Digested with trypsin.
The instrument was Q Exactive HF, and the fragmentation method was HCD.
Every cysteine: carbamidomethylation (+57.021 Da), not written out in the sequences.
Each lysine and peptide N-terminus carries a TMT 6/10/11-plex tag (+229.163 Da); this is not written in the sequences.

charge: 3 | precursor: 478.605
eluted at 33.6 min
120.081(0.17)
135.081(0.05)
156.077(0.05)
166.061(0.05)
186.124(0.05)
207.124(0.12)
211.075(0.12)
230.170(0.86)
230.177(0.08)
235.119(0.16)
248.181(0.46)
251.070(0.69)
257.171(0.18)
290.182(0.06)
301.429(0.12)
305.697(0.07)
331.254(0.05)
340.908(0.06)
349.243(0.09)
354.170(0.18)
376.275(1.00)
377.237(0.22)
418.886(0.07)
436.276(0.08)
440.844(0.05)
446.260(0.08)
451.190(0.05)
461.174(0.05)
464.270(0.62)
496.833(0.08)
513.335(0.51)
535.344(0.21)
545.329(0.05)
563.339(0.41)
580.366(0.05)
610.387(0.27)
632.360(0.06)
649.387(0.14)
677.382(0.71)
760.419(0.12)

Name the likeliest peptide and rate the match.
#1 FSVNM[Oxidation]PHK, near certain

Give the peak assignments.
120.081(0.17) imm F
135.081(0.05) unassigned
156.077(0.05) unassigned
166.061(0.05) unassigned
186.124(0.05) unassigned
207.124(0.12) internal PH-CO
211.075(0.12) unassigned
230.170(0.86) intact tag
230.177(0.08) unassigned
235.119(0.16) internal PH
248.181(0.46) unassigned
251.070(0.69) unassigned
257.171(0.18) y(2)^2+
290.182(0.06) unassigned
301.429(0.12) unassigned
305.697(0.07) y(3)^2+
331.254(0.05) unassigned
340.908(0.06) unassigned
349.243(0.09) a(1)
354.170(0.18) unassigned
376.275(1.00) y(1)
377.237(0.22) b(1)
418.886(0.07) unassigned
436.276(0.08) a(2)
440.844(0.05) unassigned
446.260(0.08) b(2)-H2O
451.190(0.05) unassigned
461.174(0.05) unassigned
464.270(0.62) b(2)
496.833(0.08) unassigned
513.335(0.51) y(2)
535.344(0.21) a(3)
545.329(0.05) b(3)-H2O
563.339(0.41) b(3)
580.366(0.05) unassigned
610.387(0.27) y(3)
632.360(0.06) unassigned
649.387(0.14) a(4)
677.382(0.71) b(4)
760.419(0.12) b(5)-CH4SO

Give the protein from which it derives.
Protein kinase C epsilon type (Prkce, P16054), residues 237 to 244.

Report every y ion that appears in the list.
y1, y2 and y3.